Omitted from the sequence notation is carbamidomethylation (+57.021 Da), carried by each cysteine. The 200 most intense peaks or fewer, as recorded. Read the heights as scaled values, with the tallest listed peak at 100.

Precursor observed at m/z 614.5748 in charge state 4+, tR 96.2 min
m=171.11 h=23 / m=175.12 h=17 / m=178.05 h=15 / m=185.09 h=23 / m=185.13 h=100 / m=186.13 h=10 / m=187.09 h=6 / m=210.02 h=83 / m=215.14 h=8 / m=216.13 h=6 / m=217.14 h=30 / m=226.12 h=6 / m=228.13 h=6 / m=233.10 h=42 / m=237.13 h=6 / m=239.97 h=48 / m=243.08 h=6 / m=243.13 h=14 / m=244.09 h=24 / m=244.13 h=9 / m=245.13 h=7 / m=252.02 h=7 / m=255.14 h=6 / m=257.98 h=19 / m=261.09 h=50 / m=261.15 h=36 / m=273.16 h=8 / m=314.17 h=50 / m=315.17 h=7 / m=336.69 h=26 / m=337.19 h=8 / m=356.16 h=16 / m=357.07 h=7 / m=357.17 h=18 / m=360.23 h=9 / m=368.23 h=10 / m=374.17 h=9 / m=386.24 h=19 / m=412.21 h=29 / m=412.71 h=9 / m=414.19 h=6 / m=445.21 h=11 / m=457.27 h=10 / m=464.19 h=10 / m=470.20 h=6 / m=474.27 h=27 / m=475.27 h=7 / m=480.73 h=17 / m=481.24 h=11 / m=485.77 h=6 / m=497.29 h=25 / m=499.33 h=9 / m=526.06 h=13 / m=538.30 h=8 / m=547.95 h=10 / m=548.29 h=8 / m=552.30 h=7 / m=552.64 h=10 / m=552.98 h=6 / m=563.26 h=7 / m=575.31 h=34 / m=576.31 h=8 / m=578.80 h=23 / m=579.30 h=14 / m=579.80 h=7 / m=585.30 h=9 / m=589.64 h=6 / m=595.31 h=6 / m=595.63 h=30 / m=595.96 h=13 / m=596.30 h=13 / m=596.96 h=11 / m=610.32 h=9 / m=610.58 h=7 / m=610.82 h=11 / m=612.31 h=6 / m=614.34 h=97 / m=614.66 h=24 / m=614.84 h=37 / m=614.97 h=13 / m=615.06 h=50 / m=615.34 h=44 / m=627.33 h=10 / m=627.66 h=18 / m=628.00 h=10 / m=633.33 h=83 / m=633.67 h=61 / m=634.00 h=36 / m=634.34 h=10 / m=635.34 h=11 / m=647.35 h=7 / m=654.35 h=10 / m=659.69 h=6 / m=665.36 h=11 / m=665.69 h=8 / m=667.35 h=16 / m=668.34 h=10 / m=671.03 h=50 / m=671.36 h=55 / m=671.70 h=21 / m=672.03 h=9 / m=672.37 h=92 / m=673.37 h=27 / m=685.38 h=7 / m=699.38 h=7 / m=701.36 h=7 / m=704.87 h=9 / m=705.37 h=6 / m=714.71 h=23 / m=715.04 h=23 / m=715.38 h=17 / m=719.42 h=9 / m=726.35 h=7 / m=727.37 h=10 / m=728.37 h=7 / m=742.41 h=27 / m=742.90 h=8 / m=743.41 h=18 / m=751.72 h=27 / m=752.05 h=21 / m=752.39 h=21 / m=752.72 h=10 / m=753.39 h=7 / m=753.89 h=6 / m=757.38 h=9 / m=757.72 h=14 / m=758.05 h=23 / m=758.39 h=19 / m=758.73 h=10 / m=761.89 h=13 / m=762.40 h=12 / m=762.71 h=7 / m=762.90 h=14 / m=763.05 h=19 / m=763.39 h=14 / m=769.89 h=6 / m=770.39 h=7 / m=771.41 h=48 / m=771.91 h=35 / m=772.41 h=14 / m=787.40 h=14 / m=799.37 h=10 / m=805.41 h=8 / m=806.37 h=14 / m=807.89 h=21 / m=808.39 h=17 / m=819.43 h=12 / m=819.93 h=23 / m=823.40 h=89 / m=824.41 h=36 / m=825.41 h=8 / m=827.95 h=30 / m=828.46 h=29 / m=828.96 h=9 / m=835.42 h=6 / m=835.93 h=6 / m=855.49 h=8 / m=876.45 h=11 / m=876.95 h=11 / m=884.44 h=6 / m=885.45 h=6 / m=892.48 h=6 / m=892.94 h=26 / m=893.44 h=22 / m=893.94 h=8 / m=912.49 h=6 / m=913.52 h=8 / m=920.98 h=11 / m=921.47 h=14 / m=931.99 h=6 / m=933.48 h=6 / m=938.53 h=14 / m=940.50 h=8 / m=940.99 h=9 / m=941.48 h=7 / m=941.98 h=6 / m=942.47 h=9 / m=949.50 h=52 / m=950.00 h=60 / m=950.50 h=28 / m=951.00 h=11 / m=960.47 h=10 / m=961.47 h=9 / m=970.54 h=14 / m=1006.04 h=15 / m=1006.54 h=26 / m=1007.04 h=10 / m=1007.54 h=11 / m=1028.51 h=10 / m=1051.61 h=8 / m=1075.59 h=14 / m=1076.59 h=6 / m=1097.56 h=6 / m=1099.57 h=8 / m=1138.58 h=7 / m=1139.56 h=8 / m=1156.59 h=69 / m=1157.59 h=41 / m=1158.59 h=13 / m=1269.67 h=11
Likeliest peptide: AIEMLGGELGSKIPVHPNDHVNK - confident
Molecular formula: C107H175N31O33S
Mass error: +0.5 ppm
Bond coverage: 20 of 22
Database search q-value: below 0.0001
Source protein: Fumarate hydratase, mitochondrial (FH, P07954)
Position in protein: 161-183
Protein's organism: Homo sapiens
Precursor neutral mass: 2454.270 Da
Peak labels: 185.13: b2+; 186.13: b2+ 13C; 215.14: internal IE-CO; 216.13: internal SK; 217.14: internal ML-CO; 233.10: internal EM-CO; 237.13: internal VH; 243.08: internal EM-H2O; 243.13: internal IE; 244.09: internal GGE; 244.13: y2-NH3+; 245.13: internal ML; 255.14: internal GSK-H2O; 261.09: internal EM; 261.15: y2+; 273.16: internal GSK; 314.17: b3+; 315.17: b3+ 13C; 356.16: internal IEM-H2O; 357.17: internal LGGE; 360.23: y3+; 374.17: internal IEM; 386.24: internal LGSK; 412.21: y7++; 412.71: y7++ 13C; 445.21: b4+; 464.19: internal HPND; 480.73: y8++; 481.24: y8++ 13C; 497.29: y4+; 552.30: y15+++; 552.64: y15+++ 13C; 552.98: y15+++ 13C2; 563.26: internal PNDHV; 578.80: y10++; 579.30: y10++ 13C; 579.80: y10++ 13C2; 585.30: b12-NH3++; 595.31: y16+++; 610.32: precursor-NH3++++; 610.58: precursor-NH3++++ 13C; 612.31: y5+; 633.33: y18+++; 633.67: y18+++ 13C; 634.00: y18+++ 13C2; 634.34: y18+++ 13C3; 635.34: y11++; 671.03: y19+++; 671.36: y19+++ 13C; 671.70: y19+++ 13C2; 672.03: y19+++ 13C3; 699.38: y12++; 714.71: y20+++; 715.04: y20+++ 13C; 715.38: y20+++ 13C2; 726.35: y6+; 742.90: y13++; 757.72: y21+++; 758.05: y21+++ 13C; 758.39: y21+++ 13C2; 758.73: y21+++ 13C3; 762.40: y14-H2O++; 762.90: y14-NH3++; 770.39: b22+++; 771.41: y14++; 771.91: y14++ 13C; 772.41: y14++ 13C2; 806.37: y7-NH3+; 823.40: y7+; 824.41: y7+ 13C; 825.41: y7+ 13C2; 827.95: y15++; 828.46: y15++ 13C; 828.96: y15++ 13C2; 892.48: y16++; 920.98: y17++; 940.99: y18-NH3++; 949.50: y18++; 950.00: y18++ 13C; 950.50: y18++ 13C2; 951.00: y18++ 13C3; 960.47: y8+; 961.47: y8+ 13C; 1006.04: y19++; 1006.54: y19++ 13C; 1007.04: y19++ 13C2; 1138.58: y10-H2O+; 1139.56: y10-NH3+; 1156.59: y10+; 1157.59: y10+ 13C; 1158.59: y10+ 13C2; 1269.67: y11+
Likely co-fragmented peptide: GLGDRPAPKDKWSNFDPTGLER, 4+, precursor 614.81. Ions: 171.11: b2+; 175.12: y1+; 228.13: b3+; 474.27: y4+; 575.31: y5+; 667.35: b7+; 672.37: y6+; 787.40: y7+

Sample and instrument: Organisms in this study: Homo sapiens and Mus musculus. The peptides result from digestion with trypsin. Instrument used: Q Exactive.